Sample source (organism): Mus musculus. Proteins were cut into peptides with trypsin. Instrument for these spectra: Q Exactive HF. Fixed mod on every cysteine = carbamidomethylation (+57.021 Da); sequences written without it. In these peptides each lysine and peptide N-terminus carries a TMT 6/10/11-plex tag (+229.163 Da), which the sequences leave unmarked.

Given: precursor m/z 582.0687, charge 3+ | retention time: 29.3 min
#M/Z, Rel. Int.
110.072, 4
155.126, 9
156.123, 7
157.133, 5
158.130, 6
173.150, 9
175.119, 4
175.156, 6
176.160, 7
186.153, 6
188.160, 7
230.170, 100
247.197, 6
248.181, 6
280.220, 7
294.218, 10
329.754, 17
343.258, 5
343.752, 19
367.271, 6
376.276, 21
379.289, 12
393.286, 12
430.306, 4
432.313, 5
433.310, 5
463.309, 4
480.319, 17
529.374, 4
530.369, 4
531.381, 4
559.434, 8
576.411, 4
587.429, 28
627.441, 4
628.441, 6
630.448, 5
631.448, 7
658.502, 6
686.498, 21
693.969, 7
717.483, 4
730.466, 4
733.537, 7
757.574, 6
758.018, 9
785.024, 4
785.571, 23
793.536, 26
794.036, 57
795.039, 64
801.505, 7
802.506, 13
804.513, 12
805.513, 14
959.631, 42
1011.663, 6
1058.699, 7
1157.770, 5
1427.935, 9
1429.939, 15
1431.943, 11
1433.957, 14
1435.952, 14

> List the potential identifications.
  KVVPEKK [high]

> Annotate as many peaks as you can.
- cleaved tag, 230.17
- b1^2+, 294.22
- b2^2+, 343.75
- y2^2+, 367.27
- y1, 376.28
- b3^2+, 393.29
- y4^2+, 480.32
- a1, 559.43
- b1, 587.43
- a2, 658.50
- b2, 686.50
- y2, 733.54
- a3, 757.57
- b3, 785.57
- y4, 959.63
- b5, 1011.66
- y5, 1058.70
- y6, 1157.77

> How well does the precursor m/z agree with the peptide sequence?
The error is +2.8 ppm relative to the theoretical m/z of 582.0671.

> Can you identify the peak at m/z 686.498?
The signal at m/z 686.498 is annotated b2: the first 2 residues (KV), charge 1+.